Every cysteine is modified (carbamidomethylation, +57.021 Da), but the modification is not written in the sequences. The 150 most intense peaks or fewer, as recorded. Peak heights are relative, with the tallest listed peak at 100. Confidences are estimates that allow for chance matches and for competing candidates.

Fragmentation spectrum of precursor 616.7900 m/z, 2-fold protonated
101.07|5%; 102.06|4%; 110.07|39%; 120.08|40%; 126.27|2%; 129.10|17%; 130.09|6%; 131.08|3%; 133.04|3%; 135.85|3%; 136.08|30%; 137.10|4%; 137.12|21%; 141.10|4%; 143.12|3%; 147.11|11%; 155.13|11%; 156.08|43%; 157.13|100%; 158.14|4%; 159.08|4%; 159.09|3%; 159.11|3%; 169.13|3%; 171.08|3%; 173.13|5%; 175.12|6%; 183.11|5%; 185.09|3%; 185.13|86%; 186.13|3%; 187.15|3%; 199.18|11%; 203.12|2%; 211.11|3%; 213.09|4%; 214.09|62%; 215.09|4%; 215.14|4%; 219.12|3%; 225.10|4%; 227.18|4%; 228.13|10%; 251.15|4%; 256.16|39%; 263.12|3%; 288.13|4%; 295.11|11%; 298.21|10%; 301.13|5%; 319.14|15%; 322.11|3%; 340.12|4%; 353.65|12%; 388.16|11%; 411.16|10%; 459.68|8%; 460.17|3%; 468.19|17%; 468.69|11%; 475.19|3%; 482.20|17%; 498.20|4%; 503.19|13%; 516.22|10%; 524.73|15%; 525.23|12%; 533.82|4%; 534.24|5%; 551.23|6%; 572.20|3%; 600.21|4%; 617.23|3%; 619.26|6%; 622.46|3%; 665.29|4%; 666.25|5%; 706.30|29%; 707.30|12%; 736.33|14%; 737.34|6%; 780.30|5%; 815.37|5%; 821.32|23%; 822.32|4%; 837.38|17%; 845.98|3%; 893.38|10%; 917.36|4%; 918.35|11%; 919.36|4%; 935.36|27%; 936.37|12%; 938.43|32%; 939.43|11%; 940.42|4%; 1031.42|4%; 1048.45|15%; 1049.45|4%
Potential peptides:
* ALLNN(+0.98)SHYYH: 99%
Modifications: deamidation on N5 | Chemical formula: C56H77N15O17 | Calculated mass: 1231.5622 Da | Precursor error: +2.6 ppm | Explained intensity: 59% | Bonds covered: 8 of 9 | Protein match: Dihydrolipoyl dehydrogenase, mitochondrial (DLD, P09622) | Residues: 90-99 | Organism: Homo sapiens | Order taken from the database: A1-L2
Fragment ions:
110.07: H immonium
136.08: Y immonium
156.08: y1
157.13: a2
158.14: a2 13C
185.13: b2
186.13: b2 13C
199.18: internal LL-28
225.10: internal SH
227.18: internal LL
228.13: internal LN
298.21: b3
301.13: y2-18
319.14: y2
322.11: internal N(+0.98)SH-18
340.12: internal N(+0.98)SH
353.65: y5^2+
388.16: internal SHY
411.16: y6^2+
459.68: y7-17^2+
468.19: y7^2+
468.69: y7^2+ 13C
482.20: y3
503.19: internal N(+0.98)SHY
516.22: y8-17^2+
524.73: y8^2+
525.23: y8^2+ 13C
551.23: internal SHYY
619.26: y4
706.30: y5
707.30: y5 13C
821.32: y6
822.32: y6 13C
917.36: y7-18
918.35: y7-17
919.36: y7-17 13C
935.36: y7
936.37: y7 13C
1031.42: y8-17
1048.45: y8
1049.45: y8 13C

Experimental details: The sample under study is from Homo sapiens. Fragmented using HCD.